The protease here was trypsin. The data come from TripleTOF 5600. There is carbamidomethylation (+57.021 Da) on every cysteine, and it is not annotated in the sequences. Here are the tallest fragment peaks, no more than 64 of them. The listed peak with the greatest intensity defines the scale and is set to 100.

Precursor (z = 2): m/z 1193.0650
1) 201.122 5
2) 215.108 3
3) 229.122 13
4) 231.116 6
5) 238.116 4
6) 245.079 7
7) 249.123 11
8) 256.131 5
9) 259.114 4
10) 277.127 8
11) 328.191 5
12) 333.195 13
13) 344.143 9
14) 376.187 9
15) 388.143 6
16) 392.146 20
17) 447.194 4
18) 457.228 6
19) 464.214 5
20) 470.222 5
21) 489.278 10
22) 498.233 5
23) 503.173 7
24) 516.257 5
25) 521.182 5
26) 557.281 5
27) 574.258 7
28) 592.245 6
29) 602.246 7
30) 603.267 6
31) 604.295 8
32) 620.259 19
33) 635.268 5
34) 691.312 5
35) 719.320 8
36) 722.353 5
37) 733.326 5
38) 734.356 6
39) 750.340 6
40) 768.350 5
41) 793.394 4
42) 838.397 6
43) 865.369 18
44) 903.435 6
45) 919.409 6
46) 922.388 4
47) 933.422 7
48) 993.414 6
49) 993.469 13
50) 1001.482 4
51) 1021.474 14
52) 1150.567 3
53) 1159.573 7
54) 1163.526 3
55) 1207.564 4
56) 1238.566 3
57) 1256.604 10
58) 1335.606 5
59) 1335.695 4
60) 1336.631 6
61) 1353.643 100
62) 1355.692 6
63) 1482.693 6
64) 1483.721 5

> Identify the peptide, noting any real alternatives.
VEFEDVIAEPPGTYSFDGVWK
Match confidence: 0.99
Alternatives: -

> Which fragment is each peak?
y12: 1353.64
internal FED: 392.15
b5: 620.26
y2: 333.20
b2: 229.12
y4: 489.28
y11: 1256.60
b3: 376.19
b6: 719.32
internal ED: 245.08
b5-H2O: 602.25
internal EDVI: 457.23
b8: 903.44
y12-NH3: 1336.63
y6-NH3: 734.36
y7: 838.40
y13: 1482.69
internal PGT: 256.13
y14-H2O(2+): 768.35
a2: 201.12
y13-NH3(2+): 733.33
y8: 1001.48
y11-H2O: 1238.57